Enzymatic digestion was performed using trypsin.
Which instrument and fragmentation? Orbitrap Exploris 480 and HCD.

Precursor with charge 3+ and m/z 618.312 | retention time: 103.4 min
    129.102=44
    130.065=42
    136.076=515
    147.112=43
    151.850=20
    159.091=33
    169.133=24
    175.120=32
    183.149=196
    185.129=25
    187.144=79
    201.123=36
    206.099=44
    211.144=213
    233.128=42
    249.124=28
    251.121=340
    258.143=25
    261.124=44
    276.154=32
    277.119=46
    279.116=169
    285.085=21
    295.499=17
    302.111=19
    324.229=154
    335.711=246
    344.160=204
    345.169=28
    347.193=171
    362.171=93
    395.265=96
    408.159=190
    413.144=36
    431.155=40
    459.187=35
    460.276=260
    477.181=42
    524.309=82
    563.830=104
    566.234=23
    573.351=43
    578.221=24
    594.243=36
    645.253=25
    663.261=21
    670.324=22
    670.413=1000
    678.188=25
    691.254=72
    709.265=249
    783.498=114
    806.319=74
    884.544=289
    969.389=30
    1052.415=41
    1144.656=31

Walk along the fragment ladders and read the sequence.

The precursor has m/z 618.312 and charge 3+, which gives a neutral mass of 1851.914 Da.

Stepping through the y ions from the C-terminus, beginning from water plus a proton (19.018):
y1 147.112: +128.094 = K
y2 276.154: +129.042 = E
y3 347.193: +71.039 = A
y4 460.276: +113.083 = L/I
y6 670.413: +210.137 = a gap that could be L/I + P
y7 783.498: +113.085 = L/I
y8 884.544: +101.046 = T
y10 1144.656: +260.112 = a gap that could be L/I + M(+15.99), or P + Y
Subtract the last y ion from the whole peptide (MH+): 708.27 = residues not identified by this step

Start at 1.007 (a proton) and follow the b series from the N-terminus:
b2 279.116: +278.109 = a gap that could be D + Y, or F + M
b3 408.159: +129.043 = E
b4 594.243: +186.084 = W
b5 709.265: +115.022 = D
b6 806.319: +97.054 = P
b7 969.389: +163.070 = Y

Combined: <278.109>EWDPYTL<210.137>LAEK. These steps give only the mass of each gap. Leu and Ile weigh the same, so both are written L.

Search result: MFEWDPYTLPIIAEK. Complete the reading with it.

278.109 = MF (calculated 278.109)
210.137 = PI (calculated 210.137)
Total: 1851.912 Da calculated, 1851.914 Da from the precursor.

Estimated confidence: near certain, 99%
Peak annotations: 147.11 [y1], 276.15 [y2], 347.19 [y3], 460.28 [y4], 670.41 [y6], 335.71 [y6(2+)], 783.50 [y7], 884.54 [y8], 524.31 [y9(2+)], 1144.66 [y10], 279.12 [b2], 408.16 [b3], 594.24 [b4], 709.27 [b5], 806.32 [b6], 969.39 [b7], 129.10 [y1-H2O], 258.14 [y2-H2O], 563.83 [y10-H2O(2+)], 691.25 [b5-H2O], 1052.42 [b8-H2O], 251.12 [a2], 183.15 [int. LP-CO], 185.13 [int. IA], 211.14 [int. LP], 233.13 [int. PY-CO], 249.12 [int. FE-CO], 261.12 [int. PY], 277.12 [int. FE], 302.11 [int. WD], 324.23 [int. LPI], 344.16 [int. PYT-H2O], 362.17 [int. PYT], 395.27 [int. PIIA], 413.14 [int. EWD-H2O], 431.16 [int. EWD], 578.22 [int. FEWD], 136.08 [Y immonium], 159.09 [W immonium]